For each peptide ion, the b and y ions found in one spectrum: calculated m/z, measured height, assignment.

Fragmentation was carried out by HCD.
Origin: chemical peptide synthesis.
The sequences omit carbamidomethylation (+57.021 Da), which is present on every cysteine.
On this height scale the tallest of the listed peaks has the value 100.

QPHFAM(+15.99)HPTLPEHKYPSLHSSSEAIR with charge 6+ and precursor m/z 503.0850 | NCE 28
175.119	42	y1+
180.124	11	y3++
226.119	6	b2+
288.203	66	y2+
355.164	3	b9+++
359.240	100	y3+
395.207	3	y11+++
443.723	12	y8++
488.283	15	y4+
492.260	21	y13+++
537.946	21	y14+++
543.781	6	y10++
575.315	19	y5+
581.283	9	b5+
588.785	5	b10++
592.307	67	y11++
613.311	23	y16+++
637.311	7	b11++
662.347	30	y6+
673.839	29	y12++
717.039	11	y19+++
737.886	7	y13++
749.379	33	y7+

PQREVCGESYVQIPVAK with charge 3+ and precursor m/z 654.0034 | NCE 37
147.113	41	y1+
159.113	32	y3++
218.150	32	y2+
226.119	17	b2+
414.271	100	y4+
527.355	16	y5+
610.331	13	b5+
655.414	19	y6+
754.482	17	y7+
770.361	15	b6+
827.383	13	b7+
956.425	24	b8+
1043.458	16	b9+
1206.521	7	b10+

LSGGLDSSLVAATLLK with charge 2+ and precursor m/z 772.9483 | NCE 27
147.113	18	y1+
201.123	21	b2+
260.197	11	y2+
315.166	36	b4+
373.281	8	y3+
428.250	14	b5+
474.329	15	y4+
543.277	20	b6+
545.366	21	y5+
616.403	45	y6+
630.309	7	b7+
672.890	9	y14++
715.471	40	y7+
716.406	13	y15++
828.555	32	y8+
915.587	41	y9+
929.494	7	b10+
1002.619	59	y10+
1117.646	100	y11+
1230.730	19	y12+
1344.773	19	y14+
1431.805	8	y15+

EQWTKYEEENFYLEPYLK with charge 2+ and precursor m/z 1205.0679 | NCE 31
147.113	5	y1+
258.108	28	b2+
260.197	16	y2+
423.260	6	y3+
444.188	11	b3+
520.313	100	y4+
545.235	8	b4+
649.356	15	y5+
669.286	2	b10++
673.330	3	b5+
742.820	3	b11++
762.440	10	y6+
824.352	2	b12++
836.394	9	b6+
925.503	9	y7+
932.954	5	y14++
965.436	6	b7+
983.478	4	y15++
1072.571	5	y8+
1076.517	6	y16++
1094.479	3	b8+
1140.547	1	y17++
1186.614	6	y9+
1223.521	3	b9+
1315.657	4	y10+
1337.564	1	b10+
1444.699	6	y11+
1484.633	2	b11+
1573.742	5	y12+
1736.805	4	y13+
1864.900	1	y14+
1889.823	1	b14+

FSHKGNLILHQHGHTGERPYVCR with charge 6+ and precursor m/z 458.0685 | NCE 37
175.119	53	y1+
235.108	6	b2+
279.145	4	b5++
335.150	23	y2+
347.671	9	y5++
372.167	5	b3+
392.709	7	b7++
425.721	19	y6++
434.218	28	y3+
449.251	6	b8++
490.234	27	y12+++
490.243	27	y7++
500.262	4	b4+
518.753	74	y8++
569.277	92	y9++
578.606	41	y14+++
597.281	18	y4+
616.301	17	y15+++
637.807	31	y10++
666.317	99	y11++
671.326	7	b6+
694.334	83	y5+
734.847	100	y12++
784.410	8	b7+
798.876	49	y13++
867.406	10	y14++
980.490	5	y16++

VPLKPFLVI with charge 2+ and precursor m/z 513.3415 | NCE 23
132.102	24	y1+
197.128	9	b2+
231.170	25	y2+
310.213	2	b3+
344.254	1	y3+
398.260	36	b7++
415.281	1	y7++
438.307	4	b4+
447.794	70	b8++
463.807	100	y8++
588.376	5	y5+
682.429	3	b6+
716.471	5	y6+
795.513	69	b7+
829.555	17	y7+
894.581	44	b8+
926.607	11	y8+

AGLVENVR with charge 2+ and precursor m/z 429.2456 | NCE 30
129.066	9	b2+
175.119	15	y1+
242.150	35	b3+
274.187	12	y2+
308.674	6	y5++
341.218	2	b4+
388.230	20	y3+
470.261	4	b5+
517.273	100	y4+
616.341	95	y5+
729.425	9	y6+
786.447	15	y7+

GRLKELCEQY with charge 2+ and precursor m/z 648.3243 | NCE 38
182.081	53	y1+
214.130	31	b2+
292.679	7	b5++
310.140	12	y2+
327.214	20	b3+
349.221	16	b6++
429.237	21	b7++
455.309	50	b4+
493.758	22	b8++
557.787	12	b9++
584.352	100	b5+
599.213	1	y4+
697.436	49	b6+
857.466	15	b7+
986.509	41	b8+
1114.567	6	b9+

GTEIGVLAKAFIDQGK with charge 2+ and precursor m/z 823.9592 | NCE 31
147.113	13	y1+
159.076	13	b2+
204.134	33	y2+
288.119	53	b3+
332.193	43	y3+
401.203	12	b4+
447.220	35	y4+
458.225	21	b5+
489.274	2	y9++
545.816	4	y10++
557.293	25	b6+
560.304	22	y5+
595.351	10	y11++
623.861	32	y12++
670.377	12	b7+
680.403	30	y13++
707.372	35	y6+
741.414	11	b8+
744.925	15	y14++
778.409	59	y7+
795.448	4	y15++
906.504	52	y8+
940.546	21	b10+
977.541	89	y9+
1087.615	11	b11+
1090.625	100	y10+
1189.694	20	y11+
1200.699	8	b12+
1246.715	87	y12+
1315.726	22	b13+
1359.799	8	y13+
1443.784	4	b14+

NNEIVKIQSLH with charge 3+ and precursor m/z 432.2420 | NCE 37
156.077	100	y1+
229.093	7	b2+
269.161	10	y2+
356.193	14	y3+
358.136	5	b3+
363.219	23	y6++
412.753	15	y7++
484.251	12	y4+
597.336	33	y5+
725.430	16	y6+
824.499	5	y7+

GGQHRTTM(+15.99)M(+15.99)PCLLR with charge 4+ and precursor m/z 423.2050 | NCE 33
115.050	9	b2+
175.119	74	y1+
288.203	52	y2+
295.805	13	b8+++
319.162	5	b6++
329.689	10	y5++
369.686	49	b7++
401.287	75	y3+
403.207	5	y6++
443.203	100	b8++
516.721	37	b9++
536.269	8	b5+
561.318	37	y4+
658.370	34	y5+
738.364	5	b7+

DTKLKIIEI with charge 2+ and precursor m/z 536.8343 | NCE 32
132.102	100	y1+
217.082	26	b2+
261.145	36	y2+
345.177	17	b3+
350.224	13	b6++
374.229	17	y3+
406.766	12	b7++
428.797	33	y7++
458.261	65	b4+
471.287	16	b8++
479.321	59	y8++
586.356	38	b5+
615.408	42	y5+
699.440	88	b6+
728.492	79	y6+
812.524	69	b7+
856.587	30	y7+
941.567	46	b8+

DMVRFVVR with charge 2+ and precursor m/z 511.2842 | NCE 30
175.119	37	y1+
247.075	15	b2+
274.187	2	y2+
338.716	1	y5++
346.143	2	b3+
373.256	4	y3+
388.250	3	y6++
453.771	100	y7++
520.324	14	y4+
649.313	4	b5+
748.381	15	b6+
847.449	23	b7+

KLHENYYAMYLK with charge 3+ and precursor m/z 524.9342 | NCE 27
147.113	20	y1+
242.186	3	b2+
260.197	21	y2+
311.669	9	b5++
313.173	3	y5++
379.245	4	b3+
393.201	25	b6++
394.704	10	y6++
423.260	21	y3+
474.732	23	b7++
508.288	2	b4+
510.251	15	b8++
554.301	38	y4+
575.771	6	b9++
622.331	14	b5+
625.338	100	y5+
657.303	9	b10++
666.308	4	y10++
785.394	23	b6+
788.401	56	y6+
951.464	13	y7+
1019.495	4	b8+
1150.535	7	b9+